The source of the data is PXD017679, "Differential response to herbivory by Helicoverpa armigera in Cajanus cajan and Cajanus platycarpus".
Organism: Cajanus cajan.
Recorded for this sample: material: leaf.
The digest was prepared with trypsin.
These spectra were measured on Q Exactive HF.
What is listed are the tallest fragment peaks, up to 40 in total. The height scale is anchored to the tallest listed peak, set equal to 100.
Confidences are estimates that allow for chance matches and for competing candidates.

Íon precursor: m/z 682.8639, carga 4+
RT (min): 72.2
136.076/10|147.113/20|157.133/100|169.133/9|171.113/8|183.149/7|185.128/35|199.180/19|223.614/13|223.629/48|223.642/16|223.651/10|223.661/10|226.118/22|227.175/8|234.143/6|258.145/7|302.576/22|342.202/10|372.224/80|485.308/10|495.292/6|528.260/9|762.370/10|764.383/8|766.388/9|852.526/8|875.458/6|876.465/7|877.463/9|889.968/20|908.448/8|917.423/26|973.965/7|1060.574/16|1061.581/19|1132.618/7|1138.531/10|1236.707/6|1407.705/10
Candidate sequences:
1. AIAIM[Oxidation]SHPIPSTDESHSVQIILPQK - 60%
Peak assignments: [(147.11, "y1"), (372.22, "y3"), (485.31, "y4"), (889.97, "y16++"), (185.13, "b2"), (258.15, "y2-NH3"), (157.13, "a2"), (199.18, "int(II-CO)"), (226.12, "int(PQ)"), (227.18, "int(II)")]